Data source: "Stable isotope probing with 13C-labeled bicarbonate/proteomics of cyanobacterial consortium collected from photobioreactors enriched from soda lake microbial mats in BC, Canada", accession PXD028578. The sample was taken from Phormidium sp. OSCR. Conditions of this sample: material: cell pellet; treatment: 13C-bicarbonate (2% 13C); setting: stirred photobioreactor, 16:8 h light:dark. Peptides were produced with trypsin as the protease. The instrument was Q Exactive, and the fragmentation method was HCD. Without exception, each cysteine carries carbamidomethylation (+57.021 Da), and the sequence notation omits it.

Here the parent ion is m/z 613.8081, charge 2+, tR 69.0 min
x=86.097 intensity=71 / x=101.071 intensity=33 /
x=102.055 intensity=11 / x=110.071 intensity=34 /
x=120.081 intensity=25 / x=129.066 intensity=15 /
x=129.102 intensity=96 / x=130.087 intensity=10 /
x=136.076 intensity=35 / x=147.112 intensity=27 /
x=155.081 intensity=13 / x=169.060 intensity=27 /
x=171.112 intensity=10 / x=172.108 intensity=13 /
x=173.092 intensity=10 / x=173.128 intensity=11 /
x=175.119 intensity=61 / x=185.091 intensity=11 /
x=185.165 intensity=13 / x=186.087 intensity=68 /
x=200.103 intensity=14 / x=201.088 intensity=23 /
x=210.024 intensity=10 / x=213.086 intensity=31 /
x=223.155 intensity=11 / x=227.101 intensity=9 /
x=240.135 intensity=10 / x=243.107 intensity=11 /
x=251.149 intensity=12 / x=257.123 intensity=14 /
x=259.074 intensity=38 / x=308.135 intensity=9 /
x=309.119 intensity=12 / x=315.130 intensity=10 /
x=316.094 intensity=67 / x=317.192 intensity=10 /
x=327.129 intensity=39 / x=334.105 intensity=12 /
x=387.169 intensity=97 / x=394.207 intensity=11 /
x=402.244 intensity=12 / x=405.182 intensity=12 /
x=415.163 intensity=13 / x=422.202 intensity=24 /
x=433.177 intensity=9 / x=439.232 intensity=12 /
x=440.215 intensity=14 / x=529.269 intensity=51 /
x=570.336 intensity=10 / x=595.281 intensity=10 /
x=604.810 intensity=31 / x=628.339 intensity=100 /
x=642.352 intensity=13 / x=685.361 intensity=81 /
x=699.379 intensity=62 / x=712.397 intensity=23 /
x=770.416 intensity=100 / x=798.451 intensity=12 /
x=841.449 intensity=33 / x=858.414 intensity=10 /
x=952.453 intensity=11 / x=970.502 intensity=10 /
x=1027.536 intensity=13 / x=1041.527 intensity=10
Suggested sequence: GQAEAQLPDAAR
Reliability: 0.99
Modifications: none
Elemental formula: C50H83N17O19
Intensity explained: 32%
Cleavages seen: 8 of 11
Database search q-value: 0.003
Precursor neutral mass: 1225.602 Da
Order not fixed by the main ion series: G1-Q2, P8-D9
Marked peaks: L/I immonium (86.097) | Q immonium (101.071) | E immonium (102.055) | b2-NH3 (169.060) | y1 (175.119) | b2 (186.087) | b3 (257.123) | y3 (317.192) | y5 (529.269) | precursor-H2O²⁺ (604.810) | y6 (642.352) | y7 (770.416) | y8 (841.449) | y9 (970.502) | y10 (1041.527)